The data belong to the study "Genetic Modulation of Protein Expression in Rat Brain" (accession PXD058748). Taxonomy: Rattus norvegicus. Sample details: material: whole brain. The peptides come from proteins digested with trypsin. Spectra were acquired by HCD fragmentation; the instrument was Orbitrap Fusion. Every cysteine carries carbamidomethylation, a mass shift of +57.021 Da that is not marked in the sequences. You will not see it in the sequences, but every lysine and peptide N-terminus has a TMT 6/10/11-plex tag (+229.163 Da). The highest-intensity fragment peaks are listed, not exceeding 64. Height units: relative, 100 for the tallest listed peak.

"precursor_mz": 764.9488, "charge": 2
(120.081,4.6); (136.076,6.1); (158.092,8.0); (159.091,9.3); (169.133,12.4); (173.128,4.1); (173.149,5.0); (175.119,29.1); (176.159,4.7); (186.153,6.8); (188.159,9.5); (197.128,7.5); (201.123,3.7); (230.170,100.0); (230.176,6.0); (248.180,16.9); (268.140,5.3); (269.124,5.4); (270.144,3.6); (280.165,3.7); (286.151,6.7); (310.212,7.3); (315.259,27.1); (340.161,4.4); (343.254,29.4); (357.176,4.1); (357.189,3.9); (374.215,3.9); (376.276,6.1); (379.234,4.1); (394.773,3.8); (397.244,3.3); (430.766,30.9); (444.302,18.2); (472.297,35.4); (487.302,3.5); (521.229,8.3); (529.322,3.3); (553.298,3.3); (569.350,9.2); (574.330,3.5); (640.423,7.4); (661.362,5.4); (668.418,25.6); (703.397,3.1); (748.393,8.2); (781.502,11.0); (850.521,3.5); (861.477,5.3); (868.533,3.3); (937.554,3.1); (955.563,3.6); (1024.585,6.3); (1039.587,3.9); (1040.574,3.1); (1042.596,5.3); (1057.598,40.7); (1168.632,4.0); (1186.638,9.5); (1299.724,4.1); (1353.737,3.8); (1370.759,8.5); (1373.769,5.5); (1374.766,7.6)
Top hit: LEPVLSSSLAQR
Confidence: secure
PTMs: only the fixed ones
Precursor error: +0.5 ppm
Bond coverage: 10 of 11
Neutral mass: 1527.883 Da
Stretches of unproven order: A10-Q11
What each peak is:
158.092	y1-NH3
169.133	PV-CO internal
173.128	LS-CO internal
175.119	y1
197.128	PV internal
201.123	LS internal
230.170	whole tag
286.151	y2-NH3
310.212	PVL internal
315.259	a1
343.254	b1
357.189	y3-NH3
374.215	y3
397.244	PVLS internal
444.302	a2
472.297	b2
487.302	y4
569.350	b3
574.330	y5
640.423	a4
661.362	y6
668.418	b4
748.393	y7
781.502	b5
850.521	b6-H2O
861.477	y8
868.533	b6
937.554	b7-H2O
955.563	b7
1024.585	b8-H2O
1039.587	y10-H2O
1040.574	y10-NH3
1042.596	b8
1057.598	y10
1168.632	y11-H2O
1186.638	y11